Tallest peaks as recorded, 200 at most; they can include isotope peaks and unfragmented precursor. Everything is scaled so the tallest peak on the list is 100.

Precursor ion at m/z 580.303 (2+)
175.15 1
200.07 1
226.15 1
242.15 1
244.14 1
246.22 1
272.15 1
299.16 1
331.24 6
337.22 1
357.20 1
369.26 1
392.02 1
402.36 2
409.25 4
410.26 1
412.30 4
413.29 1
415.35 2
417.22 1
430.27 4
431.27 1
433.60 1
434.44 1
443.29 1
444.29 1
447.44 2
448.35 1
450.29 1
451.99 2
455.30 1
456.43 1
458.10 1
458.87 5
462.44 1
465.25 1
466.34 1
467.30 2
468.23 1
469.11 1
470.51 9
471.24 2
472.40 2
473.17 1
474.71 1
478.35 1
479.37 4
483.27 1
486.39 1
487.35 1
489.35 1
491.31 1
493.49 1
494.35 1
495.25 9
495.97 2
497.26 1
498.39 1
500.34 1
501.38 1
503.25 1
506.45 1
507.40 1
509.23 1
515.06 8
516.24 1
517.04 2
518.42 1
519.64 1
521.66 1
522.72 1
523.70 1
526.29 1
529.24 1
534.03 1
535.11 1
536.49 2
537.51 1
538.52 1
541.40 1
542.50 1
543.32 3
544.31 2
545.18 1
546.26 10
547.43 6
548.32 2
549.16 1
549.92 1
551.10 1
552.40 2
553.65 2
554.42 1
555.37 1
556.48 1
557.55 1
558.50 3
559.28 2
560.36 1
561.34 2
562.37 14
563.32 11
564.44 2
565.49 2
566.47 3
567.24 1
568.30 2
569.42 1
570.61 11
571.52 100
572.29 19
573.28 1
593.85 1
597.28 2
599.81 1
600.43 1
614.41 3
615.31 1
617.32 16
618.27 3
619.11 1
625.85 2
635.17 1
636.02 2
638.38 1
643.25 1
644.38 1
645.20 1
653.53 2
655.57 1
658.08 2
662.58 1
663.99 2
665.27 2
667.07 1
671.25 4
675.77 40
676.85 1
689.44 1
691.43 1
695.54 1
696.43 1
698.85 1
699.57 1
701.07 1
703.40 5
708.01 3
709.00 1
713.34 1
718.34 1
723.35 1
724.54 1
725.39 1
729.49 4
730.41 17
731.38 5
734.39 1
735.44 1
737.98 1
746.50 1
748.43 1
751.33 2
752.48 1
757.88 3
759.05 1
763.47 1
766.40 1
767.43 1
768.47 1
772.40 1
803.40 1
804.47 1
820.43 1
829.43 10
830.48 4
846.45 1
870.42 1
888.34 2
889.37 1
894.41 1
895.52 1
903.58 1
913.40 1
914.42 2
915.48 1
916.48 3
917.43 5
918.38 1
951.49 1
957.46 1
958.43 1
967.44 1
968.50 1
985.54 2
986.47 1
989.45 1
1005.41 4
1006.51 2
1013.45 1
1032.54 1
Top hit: MAQVLAHYAR [very strong, 99%]
Calculated monoisotopic mass: 1158.5968 Da
Explained intensity: 38%
Bonds covered: 7 of 9
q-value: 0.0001
Organism: Chlamydomonas reinhardtii
Observed mass: 1158.591 Da
Residues whose order the peaks leave open: Y8-R10
Fragment ions: b3 = 331.24; a4 = 402.36; y3 = 409.25; y3 iso1 = 410.26; b4-H2O = 412.30; b4-H2O iso1 = 413.29; b4 = 430.27; b4 iso1 = 431.27; y8++ = 479.37; y9++ = 515.06; b5 = 543.32; y4 = 546.26; p-H2O++ = 571.52; b6 = 614.41; b6 iso1 = 615.31; y5 = 617.32; y5 iso1 = 618.27; y6 = 730.41; y6 iso1 = 731.38; y7 = 829.43; y7 iso1 = 830.48

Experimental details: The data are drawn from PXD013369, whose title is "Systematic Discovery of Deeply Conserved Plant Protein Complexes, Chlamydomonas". Species of origin: Chlamydomonas reinhardtii. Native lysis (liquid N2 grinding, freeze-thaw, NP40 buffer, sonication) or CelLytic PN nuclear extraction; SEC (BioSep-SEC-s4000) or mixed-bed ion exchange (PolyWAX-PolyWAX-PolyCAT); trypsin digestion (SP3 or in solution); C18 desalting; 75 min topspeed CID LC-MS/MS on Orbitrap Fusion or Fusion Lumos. Recorded for this sample: run type: fraction series; material: whole cells; fraction: 50. The digesting enzyme was trypsin. Frag. method: CID. MS2 resolution: low (0.5 m/z tolerance).